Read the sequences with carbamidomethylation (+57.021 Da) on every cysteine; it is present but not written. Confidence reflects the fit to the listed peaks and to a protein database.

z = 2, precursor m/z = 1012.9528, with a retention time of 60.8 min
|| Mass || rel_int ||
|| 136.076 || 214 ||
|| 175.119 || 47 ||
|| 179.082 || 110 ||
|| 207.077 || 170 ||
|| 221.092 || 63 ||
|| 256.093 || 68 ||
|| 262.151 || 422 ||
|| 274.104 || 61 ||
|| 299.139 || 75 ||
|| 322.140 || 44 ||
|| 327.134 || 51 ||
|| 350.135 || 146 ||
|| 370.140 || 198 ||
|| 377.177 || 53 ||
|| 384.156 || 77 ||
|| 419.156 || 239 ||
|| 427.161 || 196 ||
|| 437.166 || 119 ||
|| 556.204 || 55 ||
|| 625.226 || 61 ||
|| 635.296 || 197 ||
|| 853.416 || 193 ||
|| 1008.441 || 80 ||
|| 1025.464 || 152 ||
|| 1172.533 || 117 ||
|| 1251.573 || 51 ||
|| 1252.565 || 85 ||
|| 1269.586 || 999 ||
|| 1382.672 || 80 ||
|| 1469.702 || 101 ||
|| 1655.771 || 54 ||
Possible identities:
1) [Carbamyl]-YYGESLPFGDNSFKDSR (prob. 99%)
Mods: carbamylation on the N-terminus
Formula: C90H125N23O31
From protein: Lysosomal Pro-X carboxypeptidase (PRCP, P42785)
Location: 124-140
Organism: Homo sapiens
Observed mass: 2023.891 Da
Labelled peaks: 136.08 [immonium Y], 175.12 [y1], 179.08 [a1], 207.08 [b1], 221.09 [internal YG], 256.09 [internal GES-18], 262.15 [y2], 274.10 [internal GES], 350.14 [internal YGE], 370.14 [b2], 377.18 [y3], 427.16 [b3], 437.17 [internal YGES], 556.20 [b4], 625.23 [b5-18], 635.30 [y11^2+], 853.42 [y7], 1008.44 [y9-17], 1025.46 [y9], 1172.53 [y10], 1251.57 [y11-18], 1252.57 [y11-17], 1269.59 [y11], 1382.67 [y12], 1469.70 [y13], 1655.77 [y15]

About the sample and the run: The sample was prepared from Homo sapiens. The proteins were cleaved with trypsin. Frag. method: HCD.